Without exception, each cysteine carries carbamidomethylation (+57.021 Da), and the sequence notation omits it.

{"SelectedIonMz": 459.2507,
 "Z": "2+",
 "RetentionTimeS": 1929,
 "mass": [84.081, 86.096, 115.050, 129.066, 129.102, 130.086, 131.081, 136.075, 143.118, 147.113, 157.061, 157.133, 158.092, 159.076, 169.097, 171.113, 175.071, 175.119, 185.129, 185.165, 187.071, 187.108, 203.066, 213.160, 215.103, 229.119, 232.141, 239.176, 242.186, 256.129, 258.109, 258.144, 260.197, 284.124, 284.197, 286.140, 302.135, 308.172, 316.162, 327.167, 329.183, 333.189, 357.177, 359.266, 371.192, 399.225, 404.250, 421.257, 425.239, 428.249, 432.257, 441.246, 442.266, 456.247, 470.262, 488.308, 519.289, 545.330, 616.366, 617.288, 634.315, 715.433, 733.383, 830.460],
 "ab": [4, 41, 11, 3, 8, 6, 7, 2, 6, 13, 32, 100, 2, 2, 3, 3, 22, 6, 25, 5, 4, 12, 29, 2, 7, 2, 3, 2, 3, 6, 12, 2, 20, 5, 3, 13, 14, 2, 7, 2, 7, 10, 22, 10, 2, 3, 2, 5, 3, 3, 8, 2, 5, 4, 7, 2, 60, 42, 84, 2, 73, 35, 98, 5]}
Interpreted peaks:
y1+: 147.113
y2+: 260.197
y3+: 359.266
y4+: 488.308
y5+: 545.330
y6+: 616.366
y7+: 715.433
y8+: 830.460
b2+: 203.066
b3+: 302.135
y1-H2O+: 129.102
y1-NH3+: 130.086
y2-H2O+: 242.186
b3-H2O+: 284.124
a2+: 175.071
internal-AGE: 258.109
internal-DVA: 286.140
internal-VAGE: 357.177
internal-GEVL: 399.225
Imm-K-NH3: 84.081
Imm-L/I: 86.096
First choice: SDVAGEVLK
Match probability: 0.99
Next best: none close
Bonds covered: 8 of 8; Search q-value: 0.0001; Neutral mass: 916.487 Da

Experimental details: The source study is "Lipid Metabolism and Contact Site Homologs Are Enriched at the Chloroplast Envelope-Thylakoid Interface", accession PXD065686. In terms of species, the sample is from Lathyrus oleraceus. Conditions of this sample: material: chloroplast membrane fraction; extract: sucrose gradient membrane fraction, in-gel tryptic digest. Digestion enzyme: trypsin. The experiment used Orbitrap Eclipse as its mass spectrometer.